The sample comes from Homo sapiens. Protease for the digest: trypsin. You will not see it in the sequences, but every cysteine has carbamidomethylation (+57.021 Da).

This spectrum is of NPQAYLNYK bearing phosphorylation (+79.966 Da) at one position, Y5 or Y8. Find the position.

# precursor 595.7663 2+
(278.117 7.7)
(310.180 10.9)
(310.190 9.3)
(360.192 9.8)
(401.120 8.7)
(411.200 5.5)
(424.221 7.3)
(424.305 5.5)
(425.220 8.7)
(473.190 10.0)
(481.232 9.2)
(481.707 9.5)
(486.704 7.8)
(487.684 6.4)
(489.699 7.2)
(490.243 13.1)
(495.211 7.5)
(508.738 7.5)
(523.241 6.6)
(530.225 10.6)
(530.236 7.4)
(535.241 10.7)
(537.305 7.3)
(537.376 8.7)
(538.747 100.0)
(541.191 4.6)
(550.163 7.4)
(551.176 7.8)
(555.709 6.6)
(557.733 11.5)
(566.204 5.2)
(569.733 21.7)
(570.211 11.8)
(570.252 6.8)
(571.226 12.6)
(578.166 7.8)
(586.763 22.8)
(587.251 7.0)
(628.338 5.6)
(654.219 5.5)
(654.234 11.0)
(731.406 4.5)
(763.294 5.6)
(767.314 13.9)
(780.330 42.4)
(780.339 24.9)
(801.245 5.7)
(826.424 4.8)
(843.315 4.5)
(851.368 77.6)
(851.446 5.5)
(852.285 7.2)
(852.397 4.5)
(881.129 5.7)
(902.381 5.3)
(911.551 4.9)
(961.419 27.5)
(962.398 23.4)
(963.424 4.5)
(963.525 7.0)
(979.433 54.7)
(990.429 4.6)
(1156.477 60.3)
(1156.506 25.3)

Y5 is the site: NPQAY[+79.9663]LNYK. The observation of y2 at 310.180, b5 at 654.234 and b6 at 767.314 is consistent with Y5 and inconsistent with Y8.

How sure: 0.99
Fragment ions:
538.747,y8++
851.368,y6
979.433,y7
780.330,y5
962.398,y7-NH3
586.763,precursor-H2O++
767.314,b6
654.234,b5
310.180,y2
481.707,y7-NH3++
278.117,internal-NY
530.236,y8-NH3++
424.221,y3
537.305,y4
587.251,precursor-NH3++
411.200,b4